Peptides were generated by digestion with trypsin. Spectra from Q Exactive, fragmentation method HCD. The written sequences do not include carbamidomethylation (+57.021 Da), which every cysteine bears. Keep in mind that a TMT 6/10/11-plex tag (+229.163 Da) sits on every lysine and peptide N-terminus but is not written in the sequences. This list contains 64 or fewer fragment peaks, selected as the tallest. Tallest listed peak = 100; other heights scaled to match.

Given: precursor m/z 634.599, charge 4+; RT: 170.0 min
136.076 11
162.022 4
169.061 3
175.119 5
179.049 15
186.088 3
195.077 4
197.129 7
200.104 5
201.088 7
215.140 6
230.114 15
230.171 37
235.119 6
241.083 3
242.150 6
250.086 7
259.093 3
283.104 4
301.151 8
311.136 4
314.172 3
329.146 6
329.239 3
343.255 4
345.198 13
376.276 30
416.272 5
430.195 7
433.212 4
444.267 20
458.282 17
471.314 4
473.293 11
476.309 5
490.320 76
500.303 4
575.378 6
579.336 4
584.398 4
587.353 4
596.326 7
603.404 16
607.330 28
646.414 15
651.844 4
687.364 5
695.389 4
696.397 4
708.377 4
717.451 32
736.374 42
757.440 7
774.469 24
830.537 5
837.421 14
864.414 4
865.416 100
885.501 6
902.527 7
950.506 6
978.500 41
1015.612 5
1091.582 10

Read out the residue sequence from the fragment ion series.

Neutral precursor mass: 2534.367 Da, from m/z 634.599 at charge 4+.

Reading the y ions from the C-terminus, with water plus a proton (19.018) as the start:
y1 376.276: +357.258 = K(+229.16)
y2 490.320: +114.044 = N
y3 603.404: +113.084 = L/I
y4 717.451: +114.047 = N
y5 774.469: +57.018 = G
y6 902.527: +128.058 = Q
y7 1015.612: +113.085 = L/I
Intact peptide (MH+) less the final y ion: 1519.76 = a stretch that the mass alone does not identify

Reading the b ions from the N-terminus, with a proton (1.007) as the start:
b1 345.198: +344.191 = D with the terminal +229.16
b2 444.267: +99.069 = V
b3 607.330: +163.063 = Y
b4 736.374: +129.044 = E
b5 865.416: +129.042 = E
b6 978.500: +113.084 = L/I
b7 1091.582: +113.082 = L/I

Across the two ladders, b 1091.582 to the complement of y 1015.612: 429.19 = a stretch that the mass alone does not identify

Putting the steps together: DVYEELL{429.19}LQGNLNK. This is not a full sequence. Read L as L or I.

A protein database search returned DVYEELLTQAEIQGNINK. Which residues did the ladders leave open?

- TQAE: calculated 429.186, observed 429.19
Peptide mass: 2534.363 Da (calculated).

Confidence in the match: 0.99
Annotation: [(136.076, "immonium Y"), (186.088, "QG internal"), (197.129, "LT-H2O internal"), (200.104, "QA internal"), (201.088, "AE internal"), (215.140, "LT internal"), (230.114, "TQ internal"), (230.171, "intact tag"), (241.083, "EE-H2O internal"), (242.150, "IQ internal"), (259.093, "EE internal"), (301.151, "TQA internal"), (311.136, "QAE-H2O internal"), (314.172, "AEI internal"), (329.146, "QAE internal"), (345.198, "b(1)"), (376.276, "y(1)"), (416.272, "a(2)"), (430.195, "TQAE internal"), (444.267, "b(2)"), (473.293, "y(2)-NH3"), (490.320, "y(2)"), (579.336, "a(3)"), (603.404, "y(3)"), (607.330, "b(3)"), (708.377, "a(4)"), (717.451, "y(4)"), (736.374, "b(4)"), (757.440, "y(5)-NH3"), (774.469, "y(5)"), (837.421, "a(5)"), (865.416, "b(5)"), (885.501, "y(6)-NH3"), (902.527, "y(6)"), (950.506, "a(6)"), (978.500, "b(6)"), (1015.612, "y(7)"), (1091.582, "b(7)")]